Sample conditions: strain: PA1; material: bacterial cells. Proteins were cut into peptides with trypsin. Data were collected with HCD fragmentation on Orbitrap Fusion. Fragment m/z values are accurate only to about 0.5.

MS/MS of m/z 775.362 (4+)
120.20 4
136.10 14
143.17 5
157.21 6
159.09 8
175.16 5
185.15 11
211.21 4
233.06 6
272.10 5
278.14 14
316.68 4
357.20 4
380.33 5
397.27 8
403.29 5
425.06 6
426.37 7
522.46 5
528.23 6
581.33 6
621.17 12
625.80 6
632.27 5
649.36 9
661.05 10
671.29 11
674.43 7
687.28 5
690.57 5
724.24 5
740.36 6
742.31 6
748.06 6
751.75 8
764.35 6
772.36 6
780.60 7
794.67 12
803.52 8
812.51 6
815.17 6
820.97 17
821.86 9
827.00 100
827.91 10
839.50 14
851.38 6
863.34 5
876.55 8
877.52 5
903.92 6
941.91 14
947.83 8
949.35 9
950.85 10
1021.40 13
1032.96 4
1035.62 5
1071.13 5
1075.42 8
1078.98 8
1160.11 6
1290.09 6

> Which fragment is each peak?
649.36 y6
851.38 y8 +AM
426.37 y8^2
1035.62 y10 +LA
941.91 y17^2
1021.40 y19^2 +SA
794.67 y22^3 +PQD
827.00 y23^3 +P
278.14 b3 +GGY
425.06 b4 +F
621.17 b6 +PV
1160.11 b22^2
632.27 y6-17
397.27 a4
120.20 imm. F
136.10 imm. Y

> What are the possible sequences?
GGYFPVPPQDSAQDMRGEMLAAMQSMGVK (99%)

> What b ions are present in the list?
b3, b4, b6 and b22.

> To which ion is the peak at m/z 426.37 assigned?
m/z 426.37 is assigned as y8^2, that is, the last 8 residues (AMQSMGVK), charge 2+.